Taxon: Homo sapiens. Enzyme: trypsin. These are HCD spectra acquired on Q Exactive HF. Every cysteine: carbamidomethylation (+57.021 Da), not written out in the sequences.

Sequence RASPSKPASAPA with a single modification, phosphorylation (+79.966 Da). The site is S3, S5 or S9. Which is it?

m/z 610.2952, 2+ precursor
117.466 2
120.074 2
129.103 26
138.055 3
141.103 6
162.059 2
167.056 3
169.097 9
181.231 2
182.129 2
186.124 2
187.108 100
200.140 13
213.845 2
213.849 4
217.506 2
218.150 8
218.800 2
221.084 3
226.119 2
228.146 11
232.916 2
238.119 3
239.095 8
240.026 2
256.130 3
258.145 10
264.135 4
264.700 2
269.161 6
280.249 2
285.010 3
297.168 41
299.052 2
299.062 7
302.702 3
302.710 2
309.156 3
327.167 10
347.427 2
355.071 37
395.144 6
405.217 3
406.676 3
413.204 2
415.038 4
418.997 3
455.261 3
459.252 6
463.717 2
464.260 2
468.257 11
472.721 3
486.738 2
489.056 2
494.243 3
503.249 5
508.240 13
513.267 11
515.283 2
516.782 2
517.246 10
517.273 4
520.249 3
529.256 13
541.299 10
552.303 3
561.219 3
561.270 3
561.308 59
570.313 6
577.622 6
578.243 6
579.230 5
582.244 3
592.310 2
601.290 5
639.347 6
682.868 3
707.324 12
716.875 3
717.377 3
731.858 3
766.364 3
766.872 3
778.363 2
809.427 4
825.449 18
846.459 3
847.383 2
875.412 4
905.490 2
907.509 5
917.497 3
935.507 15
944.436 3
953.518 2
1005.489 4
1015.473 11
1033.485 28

S3 fits b3 at 395.144 and y9 at 825.449; the alternative, S5, fails to. Ion evidence (y6 at 513.267, b6 at 707.324 and y9 at 825.449) fits S3, not S9. The modification is on S3: RAS[Phospho]PSKPASAPA.

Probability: 99%
Assignments:
m/z 169.097: y2-H2O
m/z 187.108: y2
m/z 228.146: b2
m/z 238.119: internal-PAS-H2O
m/z 256.130: internal-PAS
m/z 258.145: y3
m/z 297.168: b3-H3PO4
m/z 327.167: y4-H2O
m/z 395.144: b3
m/z 468.257: b10-H3PO4(2+)
m/z 472.721: b9-H2O(2+)
m/z 508.240: b10-H2O(2+)
m/z 513.267: y6
m/z 516.782: b11-H3PO4(2+)
m/z 517.246: b10(2+)
m/z 561.219: b5-H2O
m/z 561.308: p-H3PO4(2+)
m/z 579.230: b5
m/z 601.290: p-H2O(2+)
m/z 707.324: b6
m/z 825.449: y9
m/z 875.412: b8
m/z 935.507: b10-H3PO4
m/z 944.436: b9-H2O
m/z 1005.489: a10
m/z 1015.473: b10-H2O
m/z 1033.485: b10